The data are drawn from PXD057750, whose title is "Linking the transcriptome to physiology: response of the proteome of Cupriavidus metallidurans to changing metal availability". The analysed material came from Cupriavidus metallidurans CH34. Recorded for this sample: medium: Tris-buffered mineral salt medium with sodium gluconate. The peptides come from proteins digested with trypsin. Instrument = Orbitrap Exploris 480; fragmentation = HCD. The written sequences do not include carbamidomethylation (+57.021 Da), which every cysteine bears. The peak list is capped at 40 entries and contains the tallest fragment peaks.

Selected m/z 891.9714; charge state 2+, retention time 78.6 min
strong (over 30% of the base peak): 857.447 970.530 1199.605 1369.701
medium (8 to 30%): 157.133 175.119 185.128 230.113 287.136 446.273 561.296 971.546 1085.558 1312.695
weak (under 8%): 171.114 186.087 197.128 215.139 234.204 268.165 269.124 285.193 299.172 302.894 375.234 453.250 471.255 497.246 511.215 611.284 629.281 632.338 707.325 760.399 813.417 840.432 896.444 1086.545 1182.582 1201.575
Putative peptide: ALTQGLNDLPQADATVR
Match probability: 0.99
Modifications: none; Formula: C75H127N23O27; Monoisotopic mass: 1781.9272 Da; Share of listed intensity explained: 88%; Cleavages seen: 13 of 16; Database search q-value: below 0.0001; Organism: Cupriavidus metallidurans; Observed mass: 1781.928 Da; Residues whose order the peaks leave open: A1-L2, T3-Q4, T15-V16
Annotation:
mz,ion
857.45,y8
1199.61,y11
970.53,y9
1369.70,y13
446.27,y4
1085.56,y10
185.13,b2
230.11,int. TQ
1312.70,y12
157.13,a2
175.12,y1
561.30,y5
287.14,int. TQG
268.17,b3-H2O
471.26,b5
760.40,y7
632.34,y6
840.43,y8-NH3
215.14,int. LT
813.42,b8
375.23,y3
453.25,b5-H2O
1182.58,y11-NH3
186.09,int. QG
197.13,int. LT-H2O
299.17,int. QGL
171.11,int. GL
269.12,int. TQG-H2O